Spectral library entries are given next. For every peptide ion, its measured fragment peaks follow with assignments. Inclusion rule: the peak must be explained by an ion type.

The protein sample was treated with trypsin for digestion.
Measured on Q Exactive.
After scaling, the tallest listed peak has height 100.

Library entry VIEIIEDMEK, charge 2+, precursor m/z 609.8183
86.0971  100 (L/I immonium); 102.0554  7 (E immonium); 129.1024  12 (y1-H2O); 130.0863  7 (y1-NH3)
147.1126  13 (y1); 185.1649  54 (a2); 213.1599  32 (b2); 215.1392  9 (internal-IE-CO)
243.1337  4 (internal-IE); 358.1612  2 (internal-IED); 376.1188  2 (internal-EDM); 522.2220  4 (y4)
651.2651  2 (y5); 764.3480  7 (y6); 877.4360  3 (y7); 1006.4730  4 (y8)
Confidence: secure, 99%

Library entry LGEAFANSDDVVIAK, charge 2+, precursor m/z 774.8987
120.0811  96 (F immonium); 129.1025  35 (y1-H2O); 130.0866  32 (y1-NH3); 143.1181  40 (a2)
147.1129  52 (y1); 171.1130  100 (b2); 201.1236  10 (y2-NH3); 218.1503  51 (y2)
258.1085  85 (internal-GEA); 300.1553  83 (b3); 331.2341  62 (y3); 371.1929  40 (b4)
430.3025  39 (y4); 529.3715  15 (y5); 846.4579  28 (y8); 960.4998  53 (y9)
1031.5391  56 (y10); 1178.6022  25 (y11); 1249.6390  15 (y12)
Confidence: secure, 99%

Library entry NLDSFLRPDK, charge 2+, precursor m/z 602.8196
84.0815  6 (K-NH3 immonium); 86.0972  56 (L/I immonium); 87.0560  7 (a1); 88.0400  9 (D immonium)
120.0812  32 (F immonium); 129.1023  5 (y1-H2O); 130.0866  7 (y1-NH3); 147.1128  8 (y1)
200.1396  100 (a2); 211.1084  6 (b2-NH3); 228.1347  21 (b2); 359.1931  8 (y3)
628.3779  7 (y5); 862.4787  19 (y7); 977.5053  46 (y8)
Confidence: probable, 95%

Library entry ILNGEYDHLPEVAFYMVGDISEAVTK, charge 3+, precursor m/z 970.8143
219.1135  12 (internal-AF); 227.1030  10 (internal-PE); 227.1758  9 (b2); 248.1606  33 (y2)
283.1431  6 (internal-FY-CO); 300.1558  7 (internal-EVA); 311.1389  9 (internal-FY); 326.1717  5 (internal-PEV)
347.2293  8 (y3); 382.1755  7 (internal-AFY); 418.2662  24 (y4); 547.3090  6 (y5)
634.3406  29 (y6); 726.3660  6 (b13²⁺); 747.4263  11 (y7); 862.4575  16 (y8)
919.4744  100 (y9); 1018.5427  42 (y10); 1027.5190  7 (a9); 1055.5161  22 (b9)
1149.5815  28 (y11); 1281.6086  7 (b11); 1312.6458  23 (y12); 1380.6711  7 (b12)
1381.6753  7 (b12 isotope); 1451.7112  25 (b13); 1598.7820  13 (b14)
Confidence: secure, 99%